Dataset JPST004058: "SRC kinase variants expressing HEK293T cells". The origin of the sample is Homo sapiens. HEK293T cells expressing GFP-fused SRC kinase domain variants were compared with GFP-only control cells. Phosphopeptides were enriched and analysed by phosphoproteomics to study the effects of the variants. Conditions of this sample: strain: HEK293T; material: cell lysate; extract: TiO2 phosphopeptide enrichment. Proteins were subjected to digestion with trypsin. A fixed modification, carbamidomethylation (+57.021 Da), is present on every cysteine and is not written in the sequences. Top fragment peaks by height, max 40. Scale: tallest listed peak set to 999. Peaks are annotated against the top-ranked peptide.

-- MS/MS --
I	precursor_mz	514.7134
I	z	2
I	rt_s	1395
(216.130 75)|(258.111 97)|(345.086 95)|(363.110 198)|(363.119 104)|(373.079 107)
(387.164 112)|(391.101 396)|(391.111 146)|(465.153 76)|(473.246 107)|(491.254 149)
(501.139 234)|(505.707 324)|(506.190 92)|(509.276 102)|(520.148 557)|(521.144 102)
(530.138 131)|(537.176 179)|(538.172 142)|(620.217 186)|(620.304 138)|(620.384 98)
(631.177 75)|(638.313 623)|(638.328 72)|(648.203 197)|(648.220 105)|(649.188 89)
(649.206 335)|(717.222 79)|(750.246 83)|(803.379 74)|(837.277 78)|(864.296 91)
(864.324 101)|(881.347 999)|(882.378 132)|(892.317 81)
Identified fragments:
| m/z | ion |
|---|---|
| 345.086 | internal Y[Phospho]E-CO |
| 363.110 | a2 |
| 373.079 | internal Y[Phospho]E |
| 391.101 | b2 |
| 491.254 | y4-H2O |
| 501.139 | internal Y[Phospho]EQ |
| 505.707 | parent-H2O 2+ |
| 506.190 | parent-NH3 2+ |
| 509.276 | y4 |
| 520.148 | b3 |
| 620.304 | y5-H2O |
| 631.177 | b4-NH3 |
| 638.313 | y5 |
| 648.203 | b4 |
| 864.296 | b6-H2O |
| 864.324 | y6-NH3 |
| 881.347 | y6 |
Peptide: FY[Phospho]EQFSK (prob. 0.98)
Chemical formula: C46H62N9O16P
Calculated mass: 1027.4052 Da
Error: +6.8 ppm
Share of listed intensity explained: 63%
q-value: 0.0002
From protein: Heat shock protein HSP 90-alpha (HSP90AA1, P07900)
Observed mass: 1027.412 Da